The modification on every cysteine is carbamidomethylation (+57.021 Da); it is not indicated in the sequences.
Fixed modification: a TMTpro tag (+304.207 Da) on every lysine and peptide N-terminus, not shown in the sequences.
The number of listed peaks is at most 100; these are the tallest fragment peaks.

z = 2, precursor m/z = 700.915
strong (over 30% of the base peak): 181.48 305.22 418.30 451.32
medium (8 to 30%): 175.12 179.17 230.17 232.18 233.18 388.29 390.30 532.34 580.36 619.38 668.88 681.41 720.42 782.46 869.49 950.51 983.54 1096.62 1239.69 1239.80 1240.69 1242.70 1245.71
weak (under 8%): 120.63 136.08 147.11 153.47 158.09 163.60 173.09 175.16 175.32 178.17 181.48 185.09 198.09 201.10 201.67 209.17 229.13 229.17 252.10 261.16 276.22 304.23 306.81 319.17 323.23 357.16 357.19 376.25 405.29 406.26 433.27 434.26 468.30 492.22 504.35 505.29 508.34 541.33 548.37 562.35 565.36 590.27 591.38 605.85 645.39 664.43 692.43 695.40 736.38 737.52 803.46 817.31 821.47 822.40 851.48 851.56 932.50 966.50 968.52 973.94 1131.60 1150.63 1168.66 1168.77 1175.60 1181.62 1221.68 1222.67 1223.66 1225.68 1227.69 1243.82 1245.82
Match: LNSTTEK, confident, 99%
PTMs: only the fixed ones
Formula: C48[13C]14H107N11[15N]4O20
Theoretical neutral mass: 1399.8168 Da
Bond coverage: 6 of 6
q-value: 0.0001
Source protein: U6 snRNA (guanine-N(2))-methyltransferase THUMPD2 (Thumpd2, Q9CZB3)
Taxon: Mus musculus
Neutral mass: 1399.815 Da
Residues the ladder does not order: none
Marked peaks: y1+ at 451.32; y2+ at 580.36; y3+ at 681.41; y4+ at 782.46; y5+ at 869.49; y6+ at 983.54; b1+ at 418.30; b2+ at 532.34; b3+ at 619.38; b4+ at 720.42; b5+ at 821.47; b6+ at 950.51; y2-H2O+ at 562.35; y5-H2O+ at 851.48; y6-NH3+ at 966.50; b5-H2O+ at 803.46; b6-H2O+ at 932.50; a1+ at 390.30; a2+ at 504.35; a3+ at 591.38; a4+ at 692.43; intact tag at 305.22

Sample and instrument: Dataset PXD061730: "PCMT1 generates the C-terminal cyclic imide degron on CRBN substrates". The study's record names Homo sapiens and Mus musculus. Protein cleavage by trypsin. MS2 spectra: HCD, acquired on Orbitrap Eclipse.